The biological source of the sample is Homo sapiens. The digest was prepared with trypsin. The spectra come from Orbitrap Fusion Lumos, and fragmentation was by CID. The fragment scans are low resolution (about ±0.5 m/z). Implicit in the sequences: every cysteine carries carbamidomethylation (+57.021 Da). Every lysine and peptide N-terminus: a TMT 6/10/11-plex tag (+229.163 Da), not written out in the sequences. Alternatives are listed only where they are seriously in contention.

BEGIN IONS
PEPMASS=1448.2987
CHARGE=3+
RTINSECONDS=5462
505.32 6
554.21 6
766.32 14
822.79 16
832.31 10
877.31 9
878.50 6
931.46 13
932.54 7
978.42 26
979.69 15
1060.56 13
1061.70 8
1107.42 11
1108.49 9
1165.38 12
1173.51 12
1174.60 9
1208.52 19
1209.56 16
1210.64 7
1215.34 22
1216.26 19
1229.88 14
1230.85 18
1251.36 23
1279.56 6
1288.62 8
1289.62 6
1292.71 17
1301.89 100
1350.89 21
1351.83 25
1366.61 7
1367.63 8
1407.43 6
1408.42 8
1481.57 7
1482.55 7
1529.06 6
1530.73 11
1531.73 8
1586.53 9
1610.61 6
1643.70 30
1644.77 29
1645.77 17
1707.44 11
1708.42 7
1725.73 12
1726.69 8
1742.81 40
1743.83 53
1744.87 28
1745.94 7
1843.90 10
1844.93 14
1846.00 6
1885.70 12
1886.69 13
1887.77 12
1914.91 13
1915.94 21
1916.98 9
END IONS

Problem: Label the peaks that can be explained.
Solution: 877.31 (y6), 978.42 (y7), 1107.42 (y8), 1208.52 (y9), 1279.56 (y10), 1366.61 (y11), 1481.57 (y12), 1610.61 (y13), 1725.73 (y14), 1885.70 (y15), 1215.34 (y20²⁺), 1350.89 (y23²⁺), 1407.43 (y24²⁺), 505.32 (b2), 832.31 (b5), 931.46 (b6), 1060.56 (b7), 1173.51 (b8), 1288.62 (b9), 1530.73 (b11), 1643.70 (b12), 1742.81 (b13), 1843.90 (b14), 1914.91 (b15), 1229.88 (b20²⁺), 1367.63 (b22²⁺), 878.50 (y6 iso1), 932.54 (b6 iso1), 1061.70 (b7 iso1), 1108.49 (y8 iso1), 1174.60 (b8 iso1), 1209.56 (y9 iso1), 1289.62 (b9 iso1), 1482.55 (y12 iso1), 1531.73 (b11 iso1), 1644.77 (b12 iso1), 1726.69 (y14 iso1), 1743.83 (b13 iso1), 1844.93 (b14 iso1), 1886.69 (y15 iso1)

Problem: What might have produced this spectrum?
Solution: CDPTEVELDNQIVTATQSNICDEDSATETCYTYDR
Chance of being right: 0.99

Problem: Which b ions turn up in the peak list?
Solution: b2, b5, b6, b7, b8, b9, b11, b12, b13, b14, b15, b20 and b22.

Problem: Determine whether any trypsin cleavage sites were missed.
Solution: No, none.

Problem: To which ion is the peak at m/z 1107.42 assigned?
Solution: The ion observed at m/z 1107.42 is y8. It represents the last 8 residues (ETCYTYDR), charge 1+.